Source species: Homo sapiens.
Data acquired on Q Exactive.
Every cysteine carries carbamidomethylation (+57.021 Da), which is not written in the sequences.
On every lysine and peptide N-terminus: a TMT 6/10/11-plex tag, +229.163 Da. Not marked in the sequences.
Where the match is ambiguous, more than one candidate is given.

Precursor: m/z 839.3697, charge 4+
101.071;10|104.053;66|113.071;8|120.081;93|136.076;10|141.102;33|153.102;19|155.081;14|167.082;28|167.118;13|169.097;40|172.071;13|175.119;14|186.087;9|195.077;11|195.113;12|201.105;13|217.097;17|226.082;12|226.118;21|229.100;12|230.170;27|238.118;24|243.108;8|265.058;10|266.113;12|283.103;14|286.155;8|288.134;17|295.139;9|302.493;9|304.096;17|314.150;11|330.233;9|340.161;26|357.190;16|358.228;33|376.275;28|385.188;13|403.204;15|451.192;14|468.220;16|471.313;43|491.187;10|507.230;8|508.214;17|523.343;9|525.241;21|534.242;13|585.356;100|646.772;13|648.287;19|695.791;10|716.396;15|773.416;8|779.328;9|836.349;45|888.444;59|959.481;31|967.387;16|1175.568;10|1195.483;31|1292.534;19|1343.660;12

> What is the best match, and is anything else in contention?
GAINMGDAFS[Phospho]PAPAGNQGPPPMMGMNMNNR
Reliability: very high, 99%

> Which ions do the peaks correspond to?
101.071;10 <imm Q>|104.053;66 <imm M>|113.071;8 <n/a>|120.081;93 <imm F>|136.076;10 <n/a>|141.102;33 <PA-28 internal>|153.102;19 <n/a>|155.081;14 <GP internal>|167.082;28 <n/a>|167.118;13 <PP-28 internal>|169.097;40 <PA internal>|172.071;13 <GN internal>|175.119;14 <y1>|186.087;9 <QG internal>|195.077;11 <n/a>|195.113;12 <PP internal>|201.105;13 <PM-28 internal>|217.097;17 <n/a>|226.082;12 <n/a>|226.118;21 <PAG internal>|229.100;12 <PM internal>|230.170;27 <cleaved tag>|238.118;24 <n/a>|243.108;8 <NQ internal>|265.058;10 <S[Phospho]P internal>|266.113;12 <n/a>|283.103;14 <n/a>|286.155;8 <n/a>|288.134;17 <n/a>|295.139;9 <n/a>|302.493;9 <n/a>|304.096;17 <MGD internal>|314.150;11 <n/a>|330.233;9 <a2>|340.161;26 <PAGN internal>|357.190;16 <n/a>|358.228;33 <b2>|376.275;28 <n/a>|385.188;13 <y3-18>|403.204;15 <y3>|451.192;14 <n/a>|468.220;16 <PAGNQ internal>|471.313;43 <b3>|491.187;10 <n/a>|507.230;8 <n/a>|508.214;17 <n/a>|523.343;9 <n/a>|525.241;21 <PAGNQG internal>|534.242;13 <y4>|585.356;100 <b4>|646.772;13 <y11^2>|648.287;19 <y5>|695.791;10 <n/a>|716.396;15 <b5>|773.416;8 <b6>|779.328;9 <y6>|836.349;45 <y7>|888.444;59 <b7>|959.481;31 <b8>|967.387;16 <y8>|1175.568;10 <b10-98>|1195.483;31 <y10>|1292.534;19 <y11>|1343.660;12 <b12-98>

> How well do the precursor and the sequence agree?
The calculated m/z equals 839.3692; accordingly, the error equals +0.6 ppm.

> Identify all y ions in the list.
y1, y3, y4, y5, y6, y7, y8, y10 and y11.